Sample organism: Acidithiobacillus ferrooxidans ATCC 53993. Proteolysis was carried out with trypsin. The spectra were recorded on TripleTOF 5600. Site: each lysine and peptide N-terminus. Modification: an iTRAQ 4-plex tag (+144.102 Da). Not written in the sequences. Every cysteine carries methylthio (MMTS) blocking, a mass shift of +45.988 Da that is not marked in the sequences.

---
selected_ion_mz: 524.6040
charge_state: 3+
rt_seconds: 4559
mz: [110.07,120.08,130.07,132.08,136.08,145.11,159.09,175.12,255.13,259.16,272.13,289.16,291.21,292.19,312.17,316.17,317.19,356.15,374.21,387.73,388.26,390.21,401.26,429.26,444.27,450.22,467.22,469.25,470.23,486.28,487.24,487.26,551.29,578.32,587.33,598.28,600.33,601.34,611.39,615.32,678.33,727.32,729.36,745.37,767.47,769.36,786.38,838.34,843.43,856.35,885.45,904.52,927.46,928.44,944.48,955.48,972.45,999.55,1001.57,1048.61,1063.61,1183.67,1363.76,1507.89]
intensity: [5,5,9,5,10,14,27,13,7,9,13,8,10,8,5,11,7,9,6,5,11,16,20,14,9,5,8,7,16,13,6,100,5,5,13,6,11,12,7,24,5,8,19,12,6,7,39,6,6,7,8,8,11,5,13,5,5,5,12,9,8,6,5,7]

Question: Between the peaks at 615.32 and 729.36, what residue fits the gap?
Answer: The match is asparagine (N): gap 114.04, residue mass 114.04.

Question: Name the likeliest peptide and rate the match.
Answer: NGLGENGWIPTNR
Probability correct: 99%
Other contenders: n/a

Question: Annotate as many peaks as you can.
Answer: 487.26 y_4+ | 786.38 b_7+ | 159.09 imm. W | 615.32 b_5+ | 401.26 a_3+ | 729.36 b_6+ | 470.23 y_4-NH3+ | 390.21 y_3+ | 429.26 b_3+ | 175.12 y_1+ | 272.13 y_2-NH3+ | 486.28 b_4+ | 316.17 b_2+ | 259.16 b_1+ | 289.16 y_2+ | 469.25 b_4-NH3+ | 769.36 b_7-NH3+ | 972.45 b_8+

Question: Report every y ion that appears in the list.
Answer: y1, y2, y3 and y4.